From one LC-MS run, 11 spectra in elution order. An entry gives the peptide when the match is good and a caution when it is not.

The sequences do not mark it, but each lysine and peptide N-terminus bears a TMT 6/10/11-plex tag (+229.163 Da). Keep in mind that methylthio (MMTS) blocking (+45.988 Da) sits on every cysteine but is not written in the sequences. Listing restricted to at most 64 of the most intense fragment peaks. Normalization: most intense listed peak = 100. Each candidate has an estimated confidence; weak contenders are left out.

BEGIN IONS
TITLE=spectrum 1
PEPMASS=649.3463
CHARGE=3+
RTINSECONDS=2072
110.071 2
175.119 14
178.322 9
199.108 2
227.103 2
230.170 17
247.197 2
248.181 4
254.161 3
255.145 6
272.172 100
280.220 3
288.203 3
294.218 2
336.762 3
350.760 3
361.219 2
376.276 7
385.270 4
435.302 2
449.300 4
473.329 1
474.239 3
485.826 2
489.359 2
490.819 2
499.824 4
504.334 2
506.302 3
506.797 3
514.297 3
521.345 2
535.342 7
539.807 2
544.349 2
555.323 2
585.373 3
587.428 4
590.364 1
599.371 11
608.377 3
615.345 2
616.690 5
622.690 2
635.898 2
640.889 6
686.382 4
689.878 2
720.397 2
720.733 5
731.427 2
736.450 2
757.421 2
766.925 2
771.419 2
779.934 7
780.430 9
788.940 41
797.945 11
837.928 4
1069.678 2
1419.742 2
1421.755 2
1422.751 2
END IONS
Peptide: KIS(+79.97)QTAQTYDPR - 0.99
Species: Mus musculus
Neutral mass: 1945.017 Da
Matched peaks: 175.12: y1, 230.17: tag ion, 254.16: y2-H2O, 255.15: y2-NH3, 272.17: y2, 294.22: b1²⁺, 350.76: b2²⁺, 385.27: b3-H3PO4²⁺, 449.30: b4-H3PO4²⁺, 499.82: b5-H3PO4²⁺, 535.34: b6-H3PO4²⁺, 539.81: b5-H2O²⁺, 587.43: b1, 599.37: b7-H3PO4²⁺, 689.88: b8-H2O²⁺, 731.43: b9-H3PO4²⁺, 788.94: b10-H3PO4²⁺, 837.93: b10²⁺, 1069.68: b6-H3PO4

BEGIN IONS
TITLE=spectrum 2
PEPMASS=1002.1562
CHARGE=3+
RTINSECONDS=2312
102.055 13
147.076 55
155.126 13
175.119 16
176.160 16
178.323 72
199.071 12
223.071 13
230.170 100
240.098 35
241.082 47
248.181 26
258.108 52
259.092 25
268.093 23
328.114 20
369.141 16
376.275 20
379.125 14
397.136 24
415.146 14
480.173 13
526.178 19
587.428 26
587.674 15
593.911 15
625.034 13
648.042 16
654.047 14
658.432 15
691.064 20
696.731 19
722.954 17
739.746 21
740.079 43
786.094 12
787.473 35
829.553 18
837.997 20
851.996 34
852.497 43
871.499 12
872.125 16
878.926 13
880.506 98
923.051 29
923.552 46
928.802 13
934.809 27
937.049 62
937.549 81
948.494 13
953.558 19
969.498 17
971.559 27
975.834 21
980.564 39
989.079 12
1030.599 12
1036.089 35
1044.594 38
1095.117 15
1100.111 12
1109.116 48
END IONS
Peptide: KLEKEEEEGISQESS(+79.97)EEEQ - 0.55; KLEKEEEEGISQES(+79.97)SEEEQ - 0.40
Localization is not certain.
Neutral mass: 3003.447 Da
Matched peaks for the leading candidate: 102.06: E immonium, 147.08: y1, 230.17: tag ion, 258.11: y2-H2O, 259.09: y2-NH3, 587.43: b1, 593.91: b4²⁺, 658.43: b5²⁺, 722.95: b6²⁺, 787.47: b7²⁺, 829.55: b3, 852.00: b8²⁺, 852.50: b8²⁺+i, 871.50: b9-H2O²⁺, 880.51: b9²⁺, 937.05: b10²⁺, 937.55: b10²⁺+i, 969.50: precursor-H3PO4³⁺, 971.56: b11-H2O²⁺, 980.56: b11²⁺, 1036.09: b12-NH3²⁺, 1044.59: b12²⁺, 1100.11: b13-H2O²⁺, 1109.12: b13²⁺

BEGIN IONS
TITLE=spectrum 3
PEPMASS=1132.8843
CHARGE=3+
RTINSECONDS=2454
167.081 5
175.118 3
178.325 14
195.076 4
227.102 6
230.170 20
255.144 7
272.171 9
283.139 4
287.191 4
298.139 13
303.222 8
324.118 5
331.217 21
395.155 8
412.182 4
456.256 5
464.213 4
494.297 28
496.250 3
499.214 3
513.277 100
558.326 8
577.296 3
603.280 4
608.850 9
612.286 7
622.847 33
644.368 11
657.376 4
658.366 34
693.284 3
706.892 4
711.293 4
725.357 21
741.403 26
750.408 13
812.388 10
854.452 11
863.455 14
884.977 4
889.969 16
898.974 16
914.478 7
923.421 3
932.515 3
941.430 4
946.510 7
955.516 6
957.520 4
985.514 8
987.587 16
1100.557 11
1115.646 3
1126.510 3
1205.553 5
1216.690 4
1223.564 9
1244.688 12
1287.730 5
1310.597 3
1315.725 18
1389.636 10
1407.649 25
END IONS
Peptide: TPSKDQEAPS(+79.97)PEALPSPGQESPDGPSPR - 0.98
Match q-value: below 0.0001
Species: Mus musculus
Neutral mass: 3395.631 Da
Matched peaks: 175.12: y1, 227.10: internal PE, 230.17: tag ion, 255.14: y2-NH3, 272.17: y2, 283.14: internal PGQ, 298.14: internal EAP, 303.22: a1, 331.22: b1, 412.18: internal PGQE, 456.26: y4, 494.30: b5²⁺, 496.25: y5-NH3, 499.21: internal PGQES, 513.28: y5, 558.33: b6²⁺, 603.28: y12-H2O²⁺, 612.29: y12²⁺, 622.85: b7²⁺, 657.38: internal PSKD, 658.37: b8²⁺, 706.89: b9²⁺, 725.36: y7, 741.40: b10-H3PO4²⁺, 812.39: y8, 854.45: b12-H3PO4²⁺, 889.97: b13-H3PO4²⁺, 914.48: internal PSKDQE, 923.42: y9-H2O, 941.43: y9, 946.51: b14-H3PO4²⁺, 987.59: b5, 1115.65: b6, 1126.51: y11, 1216.69: a7, 1223.56: y12, 1244.69: b7, 1287.73: a8, 1310.60: y13, 1315.73: b8, 1389.64: y14-H2O, 1407.65: y14

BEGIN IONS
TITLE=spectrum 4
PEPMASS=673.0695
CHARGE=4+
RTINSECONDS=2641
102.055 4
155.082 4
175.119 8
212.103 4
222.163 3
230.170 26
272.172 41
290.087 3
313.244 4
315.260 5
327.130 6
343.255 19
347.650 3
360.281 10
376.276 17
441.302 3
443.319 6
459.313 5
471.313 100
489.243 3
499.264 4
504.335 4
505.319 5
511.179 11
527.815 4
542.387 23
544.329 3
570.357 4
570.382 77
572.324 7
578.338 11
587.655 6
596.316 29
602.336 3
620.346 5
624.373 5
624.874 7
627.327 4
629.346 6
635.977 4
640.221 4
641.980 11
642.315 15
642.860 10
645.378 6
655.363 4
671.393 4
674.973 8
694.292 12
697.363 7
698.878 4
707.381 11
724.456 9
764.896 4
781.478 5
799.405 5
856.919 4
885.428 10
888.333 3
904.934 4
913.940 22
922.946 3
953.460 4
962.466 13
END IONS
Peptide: LQVPGGDS(+79.97)DEETKTPSAS(+79.97)PR - 0.95; LQVPGGDS(+79.97)DEETKTPS(+79.97)ASPR - 0.05
Localization is not certain.
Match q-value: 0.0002
Species: Mus musculus
Neutral mass: 2688.249 Da
Matched peaks for the leading candidate: 102.06: E immonium, 155.08: internal PG, 175.12: y1, 212.10: internal PGG, 230.17: tag ion, 272.17: y2, 315.26: a1, 327.13: internal PGGD, 343.26: b1, 347.65: y6²⁺, 441.30: internal TK-H2O, 443.32: a2, 459.31: internal TK, 471.31: b2, 499.26: y5-H3PO4, 527.82: y8-H3PO4²⁺, 542.39: a3, 570.38: b3, 578.34: y9-H3PO4²⁺, 596.32: y6-H3PO4, 627.33: y9²⁺, 642.86: y10-H3PO4²⁺, 694.29: y6, 697.36: y7-H3PO4, 707.38: y11-H3PO4²⁺, 724.46: b5, 764.90: y12-H3PO4²⁺, 781.48: b6

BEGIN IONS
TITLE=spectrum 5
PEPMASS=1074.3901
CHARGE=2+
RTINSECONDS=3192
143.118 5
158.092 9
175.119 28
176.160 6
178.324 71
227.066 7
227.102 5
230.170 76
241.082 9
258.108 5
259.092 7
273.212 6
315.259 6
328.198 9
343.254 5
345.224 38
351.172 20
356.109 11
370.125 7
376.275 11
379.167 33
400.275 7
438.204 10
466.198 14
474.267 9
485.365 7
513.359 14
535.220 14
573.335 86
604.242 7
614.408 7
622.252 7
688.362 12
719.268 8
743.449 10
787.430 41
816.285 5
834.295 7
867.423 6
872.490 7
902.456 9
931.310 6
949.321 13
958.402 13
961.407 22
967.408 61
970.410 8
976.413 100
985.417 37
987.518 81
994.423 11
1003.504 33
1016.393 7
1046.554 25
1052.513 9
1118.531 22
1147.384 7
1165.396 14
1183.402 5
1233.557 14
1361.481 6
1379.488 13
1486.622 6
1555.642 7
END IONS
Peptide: CSS(+79.97)S(+79.97)DDDTDVDVEGLR - 0.98
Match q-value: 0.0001
Species: Mus musculus
Neutral mass: 2146.766 Da
Matched peaks: 158.09: y1-NH3, 175.12: y1, 230.17: tag ion, 328.20: y3-NH3, 345.22: y3, 351.17: a1, 379.17: b1, 438.20: a2, 466.20: b2, 474.27: y4, 535.22: b3-H3PO4, 573.34: y5, 688.36: y6, 787.43: y7, 902.46: y8, 1003.50: y9, 1118.53: y10, 1233.56: y11

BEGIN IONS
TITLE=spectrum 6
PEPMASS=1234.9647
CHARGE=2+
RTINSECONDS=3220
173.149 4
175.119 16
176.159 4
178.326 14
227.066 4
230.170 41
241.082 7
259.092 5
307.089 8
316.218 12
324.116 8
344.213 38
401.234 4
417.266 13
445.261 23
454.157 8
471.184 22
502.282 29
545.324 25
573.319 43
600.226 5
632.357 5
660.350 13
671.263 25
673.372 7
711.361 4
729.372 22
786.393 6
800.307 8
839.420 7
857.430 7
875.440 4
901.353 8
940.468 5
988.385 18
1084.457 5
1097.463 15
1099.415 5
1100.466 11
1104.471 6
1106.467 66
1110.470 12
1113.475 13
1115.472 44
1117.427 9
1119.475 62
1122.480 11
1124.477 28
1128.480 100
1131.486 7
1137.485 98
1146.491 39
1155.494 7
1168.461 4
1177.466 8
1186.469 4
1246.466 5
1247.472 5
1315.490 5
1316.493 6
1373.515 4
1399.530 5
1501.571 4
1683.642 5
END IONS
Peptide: NTGASSGAT(+79.97)S(+79.97)EESTEAEFCR - 0.60; NTGASS(+79.97)GATS(+79.97)EESTEAEFCR - 0.35
Localization is not certain.
Species: Mus musculus
Neutral mass: 2467.915 Da
Matched peaks for the leading candidate: 175.12: y1, 230.17: tag ion, 307.09: y2-NH3, 316.22: a1, 324.12: y2, 344.21: b1, 417.27: a2, 445.26: b2, 454.16: y3-NH3, 471.18: y3, 502.28: b3, 545.32: a4, 573.32: b4, 600.23: y4, 632.36: a5, 660.35: b5, 671.26: y5, 729.37: b6-H2O, 786.39: b7-H2O, 800.31: y6, 857.43: b8-H2O, 875.44: b8, 901.35: y7, 988.39: y8, 1099.42: y9-H2O, 1117.43: y9, 1246.47: y10, 1247.47: y10+i, 1315.49: y11-H3PO4, 1316.49: y11-H3PO4+i

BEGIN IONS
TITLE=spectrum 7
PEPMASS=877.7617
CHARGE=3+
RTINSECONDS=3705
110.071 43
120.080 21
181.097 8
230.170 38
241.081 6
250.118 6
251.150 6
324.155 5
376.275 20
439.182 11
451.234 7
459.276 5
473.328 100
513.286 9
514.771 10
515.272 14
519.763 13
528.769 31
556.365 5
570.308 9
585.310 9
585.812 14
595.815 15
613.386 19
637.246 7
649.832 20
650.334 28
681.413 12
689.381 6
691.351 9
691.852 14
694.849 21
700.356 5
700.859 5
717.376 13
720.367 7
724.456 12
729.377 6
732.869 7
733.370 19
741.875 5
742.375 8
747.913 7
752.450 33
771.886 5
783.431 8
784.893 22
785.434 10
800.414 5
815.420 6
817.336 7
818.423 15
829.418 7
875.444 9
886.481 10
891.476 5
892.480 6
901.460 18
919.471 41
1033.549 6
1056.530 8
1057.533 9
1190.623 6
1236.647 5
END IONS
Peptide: GPEGFTTHLETTFTGDGT(+79.97)PK - 0.99
Neutral mass: 2630.263 Da
Matched peaks: 110.07: H immonium, 120.08: F immonium, 230.17: tag ion, 251.15: internal HL, 376.28: y1, 473.33: y2, 513.29: b3, 519.76: b8-H2O²⁺, 528.77: b8²⁺, 556.37: y3-H3PO4, 570.31: b4, 585.31: b9²⁺, 613.39: y4-H3PO4, 649.83: b10²⁺, 650.33: b10²⁺+i, 689.38: a5, 691.35: b11-H2O²⁺, 691.85: b11-H2O²⁺+i, 700.36: b11²⁺, 700.86: b11²⁺+i, 717.38: b5, 741.88: b12-H2O²⁺, 742.38: b12-H2O²⁺+i, 785.43: y6-H3PO4, 800.41: b6-H2O, 818.42: b6, 886.48: y7-H3PO4, 891.48: a7, 901.46: b7-H2O, 919.47: b7, 1033.55: y8-H3PO4, 1056.53: b8, 1057.53: b8+i

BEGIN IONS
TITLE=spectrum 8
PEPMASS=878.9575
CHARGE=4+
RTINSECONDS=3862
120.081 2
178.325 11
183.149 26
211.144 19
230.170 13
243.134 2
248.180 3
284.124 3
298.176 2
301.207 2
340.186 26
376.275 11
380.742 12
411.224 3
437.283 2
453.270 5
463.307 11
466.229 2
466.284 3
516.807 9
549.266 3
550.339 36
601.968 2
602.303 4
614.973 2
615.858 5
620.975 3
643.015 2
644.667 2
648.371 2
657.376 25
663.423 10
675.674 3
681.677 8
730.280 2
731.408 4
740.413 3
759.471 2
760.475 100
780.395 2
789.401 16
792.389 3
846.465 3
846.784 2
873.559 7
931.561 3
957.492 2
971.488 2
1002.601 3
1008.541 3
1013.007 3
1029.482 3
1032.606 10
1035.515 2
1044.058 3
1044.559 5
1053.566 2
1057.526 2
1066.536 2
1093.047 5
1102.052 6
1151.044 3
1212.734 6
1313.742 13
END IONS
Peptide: AGSKETPTT(+79.97)PS(+79.97)PEGVTAAPLEIPISSK - 0.95
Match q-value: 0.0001
Species: Mus musculus
Neutral mass: 3511.801 Da
Matched peaks: 183.15: internal PL-CO, 211.14: internal PL, 230.17: tag ion, 243.13: internal LE, 284.12: internal PEG, 298.18: internal PIS, 301.21: b1, 340.19: internal PLE, 376.28: y1, 380.74: y5²⁺, 411.22: internal APLE, 437.28: y6²⁺, 453.27: internal PLEI, 463.31: y2, 466.28: b5²⁺, 516.81: b6²⁺, 550.34: y3, 615.86: b8²⁺, 657.38: b9-H3PO4²⁺, 663.42: y4, 760.48: y5, 789.40: b11-H3PO4²⁺, 873.56: y6, 931.56: b5, 1002.60: y7, 1029.48: b15²⁺, 1032.61: b6, 1066.54: b17-H3PO4²⁺, 1102.05: b18-H3PO4²⁺, 1151.04: b18²⁺, 1212.73: y9, 1313.74: b9-H3PO4

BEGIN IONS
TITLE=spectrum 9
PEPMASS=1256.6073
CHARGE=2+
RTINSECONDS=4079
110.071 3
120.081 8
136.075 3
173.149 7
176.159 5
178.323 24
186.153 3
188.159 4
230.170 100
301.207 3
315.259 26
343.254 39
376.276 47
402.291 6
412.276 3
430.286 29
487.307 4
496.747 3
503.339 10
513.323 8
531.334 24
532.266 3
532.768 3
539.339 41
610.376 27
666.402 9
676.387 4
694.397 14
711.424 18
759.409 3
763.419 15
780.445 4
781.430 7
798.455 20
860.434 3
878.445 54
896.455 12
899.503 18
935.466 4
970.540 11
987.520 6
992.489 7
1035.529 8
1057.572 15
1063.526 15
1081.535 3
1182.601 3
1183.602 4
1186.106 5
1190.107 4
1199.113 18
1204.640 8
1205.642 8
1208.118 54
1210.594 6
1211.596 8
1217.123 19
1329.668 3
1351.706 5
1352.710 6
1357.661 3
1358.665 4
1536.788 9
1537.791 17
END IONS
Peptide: LSTYS(+79.97)DGGAFFSATSTAYK - 0.99
Neutral mass: 2511.200 Da
Matched peaks: 120.08: F immonium, 136.08: Y immonium, 230.17: tag ion, 315.26: a1, 343.25: b1, 376.28: y1, 402.29: a2, 412.28: b2-H2O, 430.29: b2, 503.34: a3, 513.32: b3-H2O, 531.33: b3, 539.34: y2, 610.38: y3, 666.40: a4, 676.39: b4-H2O, 694.40: b4, 711.42: y4, 763.42: b5-H3PO4, 780.45: y5-H2O, 781.43: y5-NH3, 798.46: y5, 878.45: b6-H3PO4, 899.50: y6, 935.47: b7-H3PO4, 970.54: y7, 992.49: b8-H3PO4, 1057.57: y8, 1063.53: b9-H3PO4, 1204.64: y9, 1205.64: y9+i, 1210.59: b10-H3PO4, 1211.60: b10-H3PO4+i, 1351.71: y10, 1352.71: y10+i, 1357.66: b11-H3PO4, 1358.67: b11-H3PO4+i, 1536.79: y13

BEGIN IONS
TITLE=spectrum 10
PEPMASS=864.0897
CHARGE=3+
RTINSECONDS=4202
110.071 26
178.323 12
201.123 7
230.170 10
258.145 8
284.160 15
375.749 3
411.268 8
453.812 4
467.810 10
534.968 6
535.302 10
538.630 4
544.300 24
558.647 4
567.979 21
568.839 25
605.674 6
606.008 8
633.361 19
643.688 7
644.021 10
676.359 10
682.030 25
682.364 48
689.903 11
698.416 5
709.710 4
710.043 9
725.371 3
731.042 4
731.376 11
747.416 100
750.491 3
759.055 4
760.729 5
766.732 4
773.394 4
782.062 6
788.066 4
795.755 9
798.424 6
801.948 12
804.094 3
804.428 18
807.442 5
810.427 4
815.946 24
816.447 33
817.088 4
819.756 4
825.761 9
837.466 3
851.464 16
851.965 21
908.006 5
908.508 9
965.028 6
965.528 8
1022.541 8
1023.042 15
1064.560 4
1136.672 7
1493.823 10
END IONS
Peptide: YKAISDELDHALNDM(+15.99)TS(+79.97)I - 0.70; YKAISDELDHALNDM(+15.99)T(+79.97)SI - 0.25
Localization is not certain.
Species: Mus musculus
Neutral mass: 2589.247 Da
Matched peaks for the leading candidate: 110.07: H immonium, 201.12: y2-H3PO4, 230.17: tag ion, 375.75: b2²⁺, 411.27: b3²⁺, 467.81: b4²⁺, 568.84: b6²⁺, 633.36: b7²⁺, 689.90: b8²⁺, 747.42: b9²⁺, 750.49: b2, 815.95: b10²⁺, 816.45: b10²⁺+i, 851.46: b11²⁺, 851.97: b11²⁺+i, 908.01: b12²⁺, 908.51: b12²⁺+i, 965.03: b13²⁺, 965.53: b13²⁺+i, 1022.54: b14²⁺, 1023.04: b14²⁺+i, 1136.67: b6, 1493.82: b9

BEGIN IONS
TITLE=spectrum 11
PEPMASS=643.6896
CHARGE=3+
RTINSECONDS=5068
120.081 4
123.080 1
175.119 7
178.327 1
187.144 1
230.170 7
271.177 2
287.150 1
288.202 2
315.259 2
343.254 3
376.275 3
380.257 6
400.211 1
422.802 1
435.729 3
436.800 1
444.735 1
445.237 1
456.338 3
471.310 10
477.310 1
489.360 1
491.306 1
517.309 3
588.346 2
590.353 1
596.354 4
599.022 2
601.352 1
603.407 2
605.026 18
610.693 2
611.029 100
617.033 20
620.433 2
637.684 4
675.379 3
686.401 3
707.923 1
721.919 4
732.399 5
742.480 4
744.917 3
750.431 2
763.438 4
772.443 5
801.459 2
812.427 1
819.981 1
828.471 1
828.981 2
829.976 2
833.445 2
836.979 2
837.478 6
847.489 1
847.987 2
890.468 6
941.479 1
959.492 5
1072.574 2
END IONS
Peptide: IIFRLS(+79.97)GTGSAGATIR - 0.99
Species: Mus musculus
Neutral mass: 1928.047 Da
Matched peaks: 120.08: F immonium, 175.12: y1, 230.17: tag ion, 271.18: y2-NH3, 288.20: y2, 315.26: a1, 343.25: b1, 380.26: b4²⁺, 436.80: b5²⁺, 456.34: b2, 471.31: b6-H3PO4²⁺, 517.31: y5, 588.35: y6, 603.41: b3, 611.03: precursor-H3PO4³⁺, 637.68: precursor-H2O³⁺, 675.38: y7, 686.40: b12-H3PO4²⁺, 721.92: b13-H3PO4²⁺, 732.40: y8, 742.48: b4-NH3, 744.92: y15-H3PO4²⁺, 772.44: b14-H3PO4²⁺, 812.43: b14-H2O²⁺, 828.98: b15-H3PO4²⁺, 833.45: y9, 890.47: y10, 959.49: y11-H3PO4, 1072.57: y12-H3PO4

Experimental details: Species sampled: Mus musculus. The sample: strain: C57BL/6J; material: quadriceps muscle; extract: TiO2 phosphopeptide enrichment (acetyl-lysine flow-through); sex: male; mixed groups: young, aged, aged + Corylin, pooled reference. Enzyme used for proteolysis: trypsin. Instrument: Orbitrap Fusion Lumos.